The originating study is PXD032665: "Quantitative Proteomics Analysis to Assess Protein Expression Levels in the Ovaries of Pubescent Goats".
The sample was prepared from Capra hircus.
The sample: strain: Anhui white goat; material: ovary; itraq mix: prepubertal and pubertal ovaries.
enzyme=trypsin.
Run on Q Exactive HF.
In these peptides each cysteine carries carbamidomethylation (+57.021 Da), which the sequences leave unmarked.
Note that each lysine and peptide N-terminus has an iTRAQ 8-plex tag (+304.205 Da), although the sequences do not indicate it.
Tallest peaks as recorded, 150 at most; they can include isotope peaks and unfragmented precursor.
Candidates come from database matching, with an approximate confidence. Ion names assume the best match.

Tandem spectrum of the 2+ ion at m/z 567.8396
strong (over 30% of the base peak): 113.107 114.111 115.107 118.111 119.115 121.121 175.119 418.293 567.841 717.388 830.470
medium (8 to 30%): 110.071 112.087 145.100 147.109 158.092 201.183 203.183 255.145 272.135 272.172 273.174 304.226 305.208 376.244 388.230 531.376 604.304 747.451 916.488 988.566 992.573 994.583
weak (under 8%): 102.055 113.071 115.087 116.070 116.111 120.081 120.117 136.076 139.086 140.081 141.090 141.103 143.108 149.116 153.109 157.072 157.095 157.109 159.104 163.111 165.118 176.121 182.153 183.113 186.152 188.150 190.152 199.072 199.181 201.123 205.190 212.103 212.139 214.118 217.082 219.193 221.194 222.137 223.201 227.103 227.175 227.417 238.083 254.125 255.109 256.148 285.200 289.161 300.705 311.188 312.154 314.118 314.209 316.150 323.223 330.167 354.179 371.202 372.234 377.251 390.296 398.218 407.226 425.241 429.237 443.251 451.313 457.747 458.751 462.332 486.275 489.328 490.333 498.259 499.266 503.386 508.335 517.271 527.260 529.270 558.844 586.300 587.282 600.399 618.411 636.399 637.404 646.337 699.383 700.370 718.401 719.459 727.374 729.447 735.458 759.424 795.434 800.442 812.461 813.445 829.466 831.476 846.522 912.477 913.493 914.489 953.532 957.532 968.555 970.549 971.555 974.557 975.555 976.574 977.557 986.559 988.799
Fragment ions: 102.055: E immonium, 112.087: R-NH3 immonium, 113.107: reporter, 114.111: reporter, 115.107: reporter, 116.111: reporter, 118.111: reporter, 119.115: reporter, 120.117: reporter, 121.121: reporter, 157.109: y1-H2O, 158.092: y1-NH3, 175.119: y1, 176.121: y1+i, 272.135: y2-NH3, 289.161: y2, 312.154: internal-LSE-H2O, 316.150: internal-SEV, 330.167: internal-LSE, 371.202: y3-NH3, 388.230: y3, 390.296: a1, 418.293: b1, 429.237: internal-LSEV, 499.266: y4-H2O, 503.386: a2, 517.271: y4, 531.376: b2, 567.841: parent²⁺, 586.300: y5-H2O, 587.282: y5-NH3, 600.399: b3-H2O, 604.304: y5, 618.411: b3, 699.383: y6-H2O, 717.388: y6, 719.459: a4, 729.447: b4-H2O, 747.451: b4, 846.522: b5
Call: LLSEVNR (99%)
Modifications: only the fixed ones | Error: -5.7 ppm | Matched intensity: 57% | Observed mass: 1133.665 Da